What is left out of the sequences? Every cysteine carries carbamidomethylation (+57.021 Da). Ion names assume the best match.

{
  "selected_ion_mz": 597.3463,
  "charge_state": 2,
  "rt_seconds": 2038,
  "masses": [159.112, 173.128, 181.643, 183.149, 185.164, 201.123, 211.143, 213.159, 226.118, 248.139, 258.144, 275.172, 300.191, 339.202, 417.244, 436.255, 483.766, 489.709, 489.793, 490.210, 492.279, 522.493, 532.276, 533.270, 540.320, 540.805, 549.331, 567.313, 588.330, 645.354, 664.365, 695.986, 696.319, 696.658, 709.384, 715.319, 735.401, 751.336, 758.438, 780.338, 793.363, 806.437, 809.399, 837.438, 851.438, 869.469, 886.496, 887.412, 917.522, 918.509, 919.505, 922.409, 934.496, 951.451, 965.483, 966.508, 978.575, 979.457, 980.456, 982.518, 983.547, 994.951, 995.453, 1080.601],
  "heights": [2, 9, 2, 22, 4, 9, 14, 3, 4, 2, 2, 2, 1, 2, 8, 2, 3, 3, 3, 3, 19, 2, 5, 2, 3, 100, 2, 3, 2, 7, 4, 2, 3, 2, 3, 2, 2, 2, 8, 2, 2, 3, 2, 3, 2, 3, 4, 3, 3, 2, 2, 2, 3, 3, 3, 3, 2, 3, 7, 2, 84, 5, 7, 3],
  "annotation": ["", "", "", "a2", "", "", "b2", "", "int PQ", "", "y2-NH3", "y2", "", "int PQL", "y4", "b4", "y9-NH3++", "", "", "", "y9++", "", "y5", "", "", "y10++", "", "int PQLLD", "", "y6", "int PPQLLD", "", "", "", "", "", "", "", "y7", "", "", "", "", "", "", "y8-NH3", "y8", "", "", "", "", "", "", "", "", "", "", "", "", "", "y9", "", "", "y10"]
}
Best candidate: LPPQLLDAAQK
ID confidence: almost certain, 99%
PTMs: none
Error: -3.0 ppm
Explained intensity: 70%
Bond coverage: 8 of 10
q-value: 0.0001
Source protein: Vacuolar protein sorting-associated protein 33 (VPS33, P20795)

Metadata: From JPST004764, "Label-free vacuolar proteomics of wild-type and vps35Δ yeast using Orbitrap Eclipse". Organism of origin: Saccharomyces cerevisiae. Conditions of this sample: strain: BY4741; material: isolated vacuoles; genotype: vps35 deletion; time: stationary phase. The proteins had been digested by trypsin. Note that the data were acquired on Orbitrap Eclipse with HCD fragmentation.